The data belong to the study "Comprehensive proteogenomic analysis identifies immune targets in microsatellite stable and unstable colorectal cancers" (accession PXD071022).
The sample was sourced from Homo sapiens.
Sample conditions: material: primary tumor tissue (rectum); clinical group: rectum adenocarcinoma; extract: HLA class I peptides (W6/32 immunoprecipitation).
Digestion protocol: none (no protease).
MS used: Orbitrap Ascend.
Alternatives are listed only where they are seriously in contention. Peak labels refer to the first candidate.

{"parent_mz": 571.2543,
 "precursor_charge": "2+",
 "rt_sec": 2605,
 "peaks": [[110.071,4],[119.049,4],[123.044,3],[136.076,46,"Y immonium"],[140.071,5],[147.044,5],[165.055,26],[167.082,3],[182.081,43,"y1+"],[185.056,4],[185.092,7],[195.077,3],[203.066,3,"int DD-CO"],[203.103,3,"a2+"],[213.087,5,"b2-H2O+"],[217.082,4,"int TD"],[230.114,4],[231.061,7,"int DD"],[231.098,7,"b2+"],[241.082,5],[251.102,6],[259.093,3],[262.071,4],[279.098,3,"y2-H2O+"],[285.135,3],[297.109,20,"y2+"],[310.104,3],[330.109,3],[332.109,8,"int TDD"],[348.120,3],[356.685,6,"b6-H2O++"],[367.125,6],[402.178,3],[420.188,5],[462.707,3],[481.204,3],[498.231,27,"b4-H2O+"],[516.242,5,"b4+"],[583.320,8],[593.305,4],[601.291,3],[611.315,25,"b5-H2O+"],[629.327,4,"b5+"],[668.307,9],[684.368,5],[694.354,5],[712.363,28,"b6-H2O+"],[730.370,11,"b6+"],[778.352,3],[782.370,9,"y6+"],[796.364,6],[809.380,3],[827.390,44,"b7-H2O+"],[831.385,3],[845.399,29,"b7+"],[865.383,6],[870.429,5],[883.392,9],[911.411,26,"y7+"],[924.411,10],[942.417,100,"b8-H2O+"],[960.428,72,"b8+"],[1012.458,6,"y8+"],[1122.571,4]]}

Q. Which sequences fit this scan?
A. ETERLTDDY
Probability correct: 99%
Competing matches: none found

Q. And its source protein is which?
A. Integrin alpha-3 (ITGA3, P26006), residues 1043 to 1051.

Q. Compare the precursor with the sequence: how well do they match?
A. Computed m/z 571.2540, giving +0.5 ppm error.